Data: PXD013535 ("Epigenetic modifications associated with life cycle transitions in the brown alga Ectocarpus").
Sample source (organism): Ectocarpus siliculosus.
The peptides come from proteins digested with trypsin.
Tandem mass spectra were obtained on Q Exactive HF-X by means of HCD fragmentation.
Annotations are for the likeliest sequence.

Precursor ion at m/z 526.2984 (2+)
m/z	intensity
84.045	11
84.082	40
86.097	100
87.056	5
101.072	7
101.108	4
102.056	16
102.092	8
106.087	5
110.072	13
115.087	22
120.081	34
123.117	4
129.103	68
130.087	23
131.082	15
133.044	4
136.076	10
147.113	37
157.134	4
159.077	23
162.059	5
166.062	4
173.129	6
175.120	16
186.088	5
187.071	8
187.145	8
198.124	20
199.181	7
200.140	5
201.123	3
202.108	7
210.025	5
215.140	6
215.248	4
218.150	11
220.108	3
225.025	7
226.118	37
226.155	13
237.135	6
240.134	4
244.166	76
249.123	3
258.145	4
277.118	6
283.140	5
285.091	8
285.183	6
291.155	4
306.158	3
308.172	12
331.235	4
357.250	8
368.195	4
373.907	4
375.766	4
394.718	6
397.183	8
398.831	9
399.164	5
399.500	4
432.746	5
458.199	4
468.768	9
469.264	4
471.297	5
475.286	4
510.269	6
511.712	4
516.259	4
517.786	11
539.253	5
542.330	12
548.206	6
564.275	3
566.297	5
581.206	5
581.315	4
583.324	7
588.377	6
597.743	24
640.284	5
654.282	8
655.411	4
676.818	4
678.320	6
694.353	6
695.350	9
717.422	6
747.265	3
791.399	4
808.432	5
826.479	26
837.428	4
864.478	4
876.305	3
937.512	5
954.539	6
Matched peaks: y_1 +K = 147.113, y_2 +P = 244.166, y_3 +L = 357.250, y_4 +N = 471.297, y_5 +A = 542.330, y_6 +I = 655.411, y_8 +GN = 826.479, y_9 +Q = 954.539, b_2 +PQ = 226.118, b_3 +G = 283.140, b_4 +N = 397.183, b_5 +I = 510.269, b_7 +AN = 695.350, b_8 +L = 808.432, y_1-H2O = 129.103, y_1-NH3 = 130.087, y_2-H2O = 226.155, y_9-NH3 = 937.512, y_9-NH3^2 = 469.264, b_6-NH3 = 564.275, b_7-NH3 = 678.320, b_8-NH3 = 791.399, a_2 = 198.124, precursor-NH3^2 = 517.786, imm Q-NH3 = 84.045, imm K-NH3 = 84.082, imm L/I = 86.097, imm N = 87.056, imm Q = 101.072, imm K = 101.108
Peptide candidates:
1) PQGNIANLPK - 99%
Chemical formula: C46H78N14O14 | Backbone bonds with an ion: 9 of 9 | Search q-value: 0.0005 | Peptide ends: one end was not made by the enzyme